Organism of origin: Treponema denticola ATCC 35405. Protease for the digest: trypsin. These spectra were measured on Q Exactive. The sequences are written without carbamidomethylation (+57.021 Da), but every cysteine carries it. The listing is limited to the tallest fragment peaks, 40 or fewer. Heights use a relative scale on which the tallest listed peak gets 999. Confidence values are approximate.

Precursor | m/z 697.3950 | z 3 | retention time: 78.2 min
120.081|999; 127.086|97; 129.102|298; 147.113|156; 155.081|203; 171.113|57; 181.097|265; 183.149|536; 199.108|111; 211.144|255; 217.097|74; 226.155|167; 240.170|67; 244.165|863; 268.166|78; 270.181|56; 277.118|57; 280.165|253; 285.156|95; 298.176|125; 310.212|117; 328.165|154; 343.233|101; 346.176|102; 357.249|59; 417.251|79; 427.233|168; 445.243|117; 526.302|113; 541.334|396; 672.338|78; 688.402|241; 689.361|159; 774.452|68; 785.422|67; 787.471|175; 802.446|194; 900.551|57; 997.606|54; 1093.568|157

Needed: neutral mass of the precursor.
Taking the proton mass 1.00728 off the m/z and then multiplying by 3 gives 2089.163 Da.

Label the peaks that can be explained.
y_1 147.113; y_2 244.165; y_3 343.233; y_5 541.334; y_6 688.402; y_7 787.471; y_8 900.551; y_9 997.606; b_6 689.361; b_7 802.446; b_10 1093.568; y_1-H2O 129.102; y_2-H2O 226.155; b_6-NH3 672.338; b_7-NH3 785.422; a_7 774.452; GP-CO internal 127.086; GP internal 155.081; GL internal 171.113; PT-H2O internal 181.097; PI-CO internal 183.149; PT internal 199.108; PI internal 211.144; GPI internal 268.166; FE internal 277.118; PTV-H2O internal 280.165; NGL internal 285.156; PTV internal 298.176; PIV internal 310.212; FPT-H2O internal 328.165; FPT internal 346.176; VFPT internal 445.243; immonium F 120.081

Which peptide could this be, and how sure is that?
KLFENGLFSGPIVFPTVPK
Confidence: 99%

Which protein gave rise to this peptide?
8-amino-7-oxononanoate synthase (TDE_2194, Q73KM3), residues 342 to 360.

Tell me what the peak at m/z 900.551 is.
The annotation at m/z 900.551 is y_8, which stands for the last 8 residues (IVFPTVPK), charge 1+.

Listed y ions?
y1, y2, y3, y5, y6, y7, y8 and y9.

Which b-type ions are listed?
b6, b7 and b10.